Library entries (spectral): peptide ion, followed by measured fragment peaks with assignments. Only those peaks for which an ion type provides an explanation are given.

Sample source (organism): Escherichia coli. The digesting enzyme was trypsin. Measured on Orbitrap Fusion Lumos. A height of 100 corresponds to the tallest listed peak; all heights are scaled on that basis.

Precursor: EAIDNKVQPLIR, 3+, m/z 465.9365
173.092=100 <a2>
175.119=15 <y1>
183.076=10 <b2-H2O>
183.149=3 <int. PL-CO>
201.087=91 <b2>
201.123=4 <int. ID-CO>
211.144=4 <int. PL>
226.119=7 <int. QP>
228.171=2 <int. KV>
229.118=5 <int. ID>
243.145=6 <int. NK>
249.674=6 <y4++>
271.177=3 <y2-NH3>
288.203=6 <y2>
296.161=5 <b3-H2O>
314.171=4 <b3>
342.214=3 <int. NKV>
343.161=2 <int. IDN>
358.172=5 <int. DNK>
401.287=7 <y3>
411.187=3 <b4-H2O>
427.285=7 <y7++>
457.241=8 <int. DNKV>
475.793=4 <y8-NH3++>
481.314=5 <y4-NH3>
484.306=9 <y8++>
498.340=79 <y4>
525.230=2 <b5-H2O>
533.307=7 <y9-NH3++>
541.820=14 <y9++>
598.362=4 <y10++>
609.372=10 <y5-NH3>
626.398=32 <y5>
653.325=2 <b6-H2O>
708.440=2 <y6-NH3>
725.467=32 <y6>
752.393=11 <b7-H2O>
853.562=3 <y7>
Conf.: 99%

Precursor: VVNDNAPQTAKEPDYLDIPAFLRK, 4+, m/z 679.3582
169.097=3 <int. AP>
171.149=47 <a2>
199.144=16 <b2>
214.118=4 <int. VN>
226.119=9 <int. PQ>
230.077=13 <int. ND>
301.114=4 <int. DNA>
316.165=3 <int. PAF>
327.167=3 <int. PQT>
344.120=9 <int. NDN>
366.232=31 <y6++>
392.182=3 <int. DYL>
398.204=3 <int. APQT>
415.157=15 <int. NDNA>
422.774=5 <y7++>
428.213=4 <b4>
526.299=4 <int. PQTAK>
563.367=9 <y4>
585.351=4 <int. PAFLR>
604.262=6 <int. PDYLD>
613.294=5 <b6>
634.403=11 <y5>
655.340=5 <int. PQTAKE>
701.381=5 <y18+++>
731.457=100 <y6>
844.540=12 <y7>
888.488=3 <y15++>
959.566=19 <y8>
1051.566=20 <y18++>
1072.651=7 <y9>
1087.086=4 <y19++>
1235.712=4 <y10>
1447.792=8 <y12>
Conf.: 99%